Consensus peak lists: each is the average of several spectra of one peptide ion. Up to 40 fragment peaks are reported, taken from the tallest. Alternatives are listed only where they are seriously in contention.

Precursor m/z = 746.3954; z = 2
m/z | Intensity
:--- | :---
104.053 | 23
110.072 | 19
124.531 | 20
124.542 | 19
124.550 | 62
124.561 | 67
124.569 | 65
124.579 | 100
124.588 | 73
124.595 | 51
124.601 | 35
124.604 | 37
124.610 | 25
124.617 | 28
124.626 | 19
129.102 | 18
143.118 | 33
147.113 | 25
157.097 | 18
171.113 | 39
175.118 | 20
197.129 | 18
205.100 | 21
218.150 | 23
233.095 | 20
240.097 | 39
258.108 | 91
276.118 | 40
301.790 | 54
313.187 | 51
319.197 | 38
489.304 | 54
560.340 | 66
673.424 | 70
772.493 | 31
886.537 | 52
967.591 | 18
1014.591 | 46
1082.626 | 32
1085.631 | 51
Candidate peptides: {"SSTMAQNVLAGLTAK": 0.99}
Elemental formula: C62H110N18O22S | Explained intensity: 39% | Cleavages seen: 11 of 14 | Source protein: HTH-type transcriptional activator AaeR (aaeR, P67662)
Fragment assignments: 104.05 (imm M); 129.10 (y1-H2O); 147.11 (y1); 218.15 (y2); 258.11 (b3-H2O); 276.12 (b3); 319.20 (y3); 489.30 (y5); 560.34 (y6); 673.42 (y7); 772.49 (y8); 886.54 (y9); 1014.59 (y10); 1085.63 (y11)

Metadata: The origin of the sample is Escherichia coli. The peptide ions were fragmented by HCD.